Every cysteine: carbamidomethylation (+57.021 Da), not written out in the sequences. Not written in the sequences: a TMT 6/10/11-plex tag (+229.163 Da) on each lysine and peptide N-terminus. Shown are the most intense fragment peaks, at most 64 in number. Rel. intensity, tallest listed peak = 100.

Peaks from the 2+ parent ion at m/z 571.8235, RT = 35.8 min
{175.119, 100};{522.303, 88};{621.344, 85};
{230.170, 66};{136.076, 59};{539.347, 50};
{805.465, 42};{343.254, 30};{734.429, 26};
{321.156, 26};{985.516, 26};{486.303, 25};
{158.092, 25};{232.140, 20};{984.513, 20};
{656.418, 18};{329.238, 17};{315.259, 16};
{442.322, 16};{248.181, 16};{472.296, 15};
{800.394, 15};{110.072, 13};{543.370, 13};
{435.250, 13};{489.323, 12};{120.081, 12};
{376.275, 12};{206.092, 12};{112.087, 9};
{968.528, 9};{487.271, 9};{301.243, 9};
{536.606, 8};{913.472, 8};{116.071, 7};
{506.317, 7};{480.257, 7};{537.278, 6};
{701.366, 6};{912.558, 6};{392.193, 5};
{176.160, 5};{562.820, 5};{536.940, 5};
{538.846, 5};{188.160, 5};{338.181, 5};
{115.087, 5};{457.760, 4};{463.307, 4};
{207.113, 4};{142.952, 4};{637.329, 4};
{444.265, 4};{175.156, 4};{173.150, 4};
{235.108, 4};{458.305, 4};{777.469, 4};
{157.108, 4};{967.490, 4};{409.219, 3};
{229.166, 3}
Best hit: LYDLAYR
Assignment confidence: very strong, 99%
Monoisotopic mass: 1141.6334 Da; Cleavages seen: 6 of 6; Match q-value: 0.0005; Observed mass: 1141.632 Da; Order not fixed by the main ion series: none
Interpreted peaks: y1 at 175.119, y4 at 522.303, b3 at 621.344, whole tag at 230.170, imm(Y) at 136.076, b5 at 805.465, b1 at 343.254, b4 at 734.429, y2-NH3 at 321.156, y1-NH3 at 158.092, a1 at 315.259, y6 at 800.394, imm(R-NH3) at 112.087, b6 at 968.528, b2 at 506.317, y3-NH3 at 392.193, p-H2O++ at 562.820, y2 at 338.181, internal AY-CO at 207.113, y5 at 637.329, internal AY at 235.108, a5 at 777.469, y1-H2O at 157.108, y3 at 409.219

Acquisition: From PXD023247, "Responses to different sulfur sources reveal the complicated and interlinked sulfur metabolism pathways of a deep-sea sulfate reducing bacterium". The sample under study is from Oceanidesulfovibrio marinus. Enzyme: trypsin. MS instrument: Q Exactive Plus | fragmentation: HCD.